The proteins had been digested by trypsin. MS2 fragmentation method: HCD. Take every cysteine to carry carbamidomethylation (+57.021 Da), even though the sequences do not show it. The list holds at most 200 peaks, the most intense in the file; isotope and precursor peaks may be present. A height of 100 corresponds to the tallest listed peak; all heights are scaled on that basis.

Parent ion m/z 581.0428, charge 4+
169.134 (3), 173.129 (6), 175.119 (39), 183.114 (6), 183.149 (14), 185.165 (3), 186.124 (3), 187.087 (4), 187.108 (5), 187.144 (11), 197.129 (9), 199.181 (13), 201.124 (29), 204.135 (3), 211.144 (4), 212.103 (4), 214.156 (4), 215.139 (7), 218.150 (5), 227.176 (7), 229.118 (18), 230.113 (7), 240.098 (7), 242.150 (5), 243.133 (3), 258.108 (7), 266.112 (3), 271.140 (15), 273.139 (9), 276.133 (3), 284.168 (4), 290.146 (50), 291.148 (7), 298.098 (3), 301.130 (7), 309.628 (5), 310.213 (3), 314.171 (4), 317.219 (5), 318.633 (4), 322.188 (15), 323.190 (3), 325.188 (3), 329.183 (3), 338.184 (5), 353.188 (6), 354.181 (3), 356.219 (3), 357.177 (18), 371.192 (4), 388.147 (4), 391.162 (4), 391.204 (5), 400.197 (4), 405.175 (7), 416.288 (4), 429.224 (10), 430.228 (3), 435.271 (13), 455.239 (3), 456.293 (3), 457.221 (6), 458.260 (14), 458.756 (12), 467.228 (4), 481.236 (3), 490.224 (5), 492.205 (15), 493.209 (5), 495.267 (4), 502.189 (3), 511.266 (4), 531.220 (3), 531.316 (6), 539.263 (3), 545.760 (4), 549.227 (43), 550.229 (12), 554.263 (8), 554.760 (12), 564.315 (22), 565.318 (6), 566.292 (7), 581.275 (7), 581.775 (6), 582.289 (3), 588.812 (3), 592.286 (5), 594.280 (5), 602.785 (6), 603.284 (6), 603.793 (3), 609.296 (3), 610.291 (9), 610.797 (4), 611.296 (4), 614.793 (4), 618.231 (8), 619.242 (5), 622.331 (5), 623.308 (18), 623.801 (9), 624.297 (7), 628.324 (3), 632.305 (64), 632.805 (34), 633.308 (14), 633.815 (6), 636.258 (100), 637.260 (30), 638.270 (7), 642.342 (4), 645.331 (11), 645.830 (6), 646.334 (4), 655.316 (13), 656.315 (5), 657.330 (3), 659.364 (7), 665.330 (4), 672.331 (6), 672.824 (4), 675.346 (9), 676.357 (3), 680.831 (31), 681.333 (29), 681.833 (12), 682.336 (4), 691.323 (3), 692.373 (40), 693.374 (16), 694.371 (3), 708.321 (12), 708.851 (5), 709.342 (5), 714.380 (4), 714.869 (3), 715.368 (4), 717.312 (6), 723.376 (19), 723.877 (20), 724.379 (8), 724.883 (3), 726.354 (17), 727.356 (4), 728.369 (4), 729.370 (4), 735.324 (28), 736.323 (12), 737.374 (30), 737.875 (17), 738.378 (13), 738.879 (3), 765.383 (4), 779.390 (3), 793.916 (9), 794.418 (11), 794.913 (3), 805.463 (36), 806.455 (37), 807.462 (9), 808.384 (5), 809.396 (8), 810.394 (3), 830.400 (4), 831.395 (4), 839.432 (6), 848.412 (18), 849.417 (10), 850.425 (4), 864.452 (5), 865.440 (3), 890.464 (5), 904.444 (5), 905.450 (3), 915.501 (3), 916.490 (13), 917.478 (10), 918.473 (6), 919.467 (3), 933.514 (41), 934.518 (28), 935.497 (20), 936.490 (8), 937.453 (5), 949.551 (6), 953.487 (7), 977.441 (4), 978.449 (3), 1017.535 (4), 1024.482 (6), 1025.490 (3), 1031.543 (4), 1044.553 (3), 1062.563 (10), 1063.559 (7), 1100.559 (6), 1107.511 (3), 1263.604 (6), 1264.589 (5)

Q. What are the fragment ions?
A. [(636.258, "y6"), (632.305, "b11^2+"), (290.146, "y2"), (549.227, "y5"), (175.119, "y1"), (632.805, "b11^2+ M+1"), (680.831, "b12^2+"), (737.374, "b13^2+"), (637.260, "y6 M+1"), (681.333, "b12^2+ M+1"), (735.324, "y7"), (848.412, "y8"), (737.875, "b13^2+ M+1"), (271.140, "b3"), (492.205, "y4"), (633.308, "b11^2+ M+2"), (738.378, "b13^2+ M+2"), (681.833, "b12^2+ M+2"), (736.323, "y7 M+1"), (550.229, "y5 M+1"), (794.418, "b14^2+ M+1"), (849.417, "y8 M+1"), (429.224, "a4"), (793.916, "b14^2+"), (405.175, "y3"), (291.148, "y2 M+1"), (717.312, "y7-18"), (1263.604, "b11"), (633.815, "b11^2+ M+3"), (457.221, "b4"), (493.209, "y4 M+1"), (309.628, "y6-18^2+"), (830.400, "y8-18"), (400.197, "internal-VNW"), (682.336, "b12^2+ M+3"), (765.383, "y14-18^2+"), (318.633, "y6^2+"), (850.425, "y8 M+2"), (728.369, "b13-18^2+"), (388.147, "y3-17"), (794.913, "b14^2+ M+2"), (266.112, "y5-18^2+"), (325.188, "internal-NPI"), (430.228, "a4 M+1"), (531.220, "y5-18"), (455.239, "internal-VAFH"), (738.879, "b13^2+ M+3"), (628.324, "y12-18^2+"), (539.263, "b5-17")]

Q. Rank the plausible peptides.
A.
#1 GVNWVAFHHTNPILVSGSDDR | very strong
Probable second peptide in the scan: VEQLQEIFR [z=2] - b2 229.118, y2 322.188, b3 357.177, y3 435.271, y4 564.315, y5 692.373, y7 933.514, y8 1062.563